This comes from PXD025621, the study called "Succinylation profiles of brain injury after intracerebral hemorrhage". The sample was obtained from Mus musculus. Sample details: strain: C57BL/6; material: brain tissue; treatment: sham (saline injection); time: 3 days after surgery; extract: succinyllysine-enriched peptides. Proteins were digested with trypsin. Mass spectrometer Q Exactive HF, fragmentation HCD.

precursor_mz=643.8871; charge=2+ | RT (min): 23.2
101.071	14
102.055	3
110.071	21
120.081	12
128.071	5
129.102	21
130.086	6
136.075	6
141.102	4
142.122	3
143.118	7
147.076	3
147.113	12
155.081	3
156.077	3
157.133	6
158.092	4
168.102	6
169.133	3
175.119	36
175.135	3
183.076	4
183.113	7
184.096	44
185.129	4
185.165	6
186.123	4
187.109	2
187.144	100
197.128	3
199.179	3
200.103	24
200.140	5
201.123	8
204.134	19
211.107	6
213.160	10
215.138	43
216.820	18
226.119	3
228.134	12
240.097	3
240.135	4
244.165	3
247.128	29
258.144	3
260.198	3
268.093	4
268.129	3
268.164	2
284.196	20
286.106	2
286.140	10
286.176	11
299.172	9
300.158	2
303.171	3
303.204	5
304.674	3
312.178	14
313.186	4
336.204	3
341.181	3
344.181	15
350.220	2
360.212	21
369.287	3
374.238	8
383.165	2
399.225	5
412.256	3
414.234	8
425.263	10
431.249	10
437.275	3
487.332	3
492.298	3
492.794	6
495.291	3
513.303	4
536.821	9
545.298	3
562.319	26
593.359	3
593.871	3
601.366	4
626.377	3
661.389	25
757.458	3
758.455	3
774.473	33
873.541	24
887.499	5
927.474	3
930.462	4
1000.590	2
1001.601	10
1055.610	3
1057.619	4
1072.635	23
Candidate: TIAQVLVHLHR [0.99]
Modifications: none
Elemental formula: C58H99N19O14
Mass error: -1.7 ppm
Intensity explained: 55%
Protein: Gamma-soluble NSF attachment protein (Napg, Q9CWZ7)
Organism: Mus musculus
Ion assignments: 187.144 -> a2, 215.138 -> b2, 175.119 -> y1, 774.473 -> y6, 562.319 -> y4, 661.389 -> y5, 200.103 -> int AQ, 873.541 -> y7, 1072.635 -> y9, 110.071 -> imm H, 101.071 -> imm Q, 312.178 -> y2, 228.134 -> int QV, 286.176 -> b3, 213.160 -> int VL, 425.263 -> y3, 1001.601 -> y8, 536.821 -> y9++, 299.172 -> int AQV, 414.234 -> b4, 185.165 -> int VL-CO, 492.794 -> y8-NH3++, 157.133 -> int IA-CO, 200.140 -> int QV-CO, 313.186 -> int IAQ, 513.303 -> b5, 185.129 -> int IA, 158.092 -> y1-NH3, 1055.610 -> y9-NH3, 412.256 -> int IAQV, 545.298 -> y4-NH3, 593.359 -> y10++, 197.128 -> b2-H2O, 495.291 -> b5-H2O, 437.275 -> y7++, 350.220 -> int LVH, 268.164 -> b3-H2O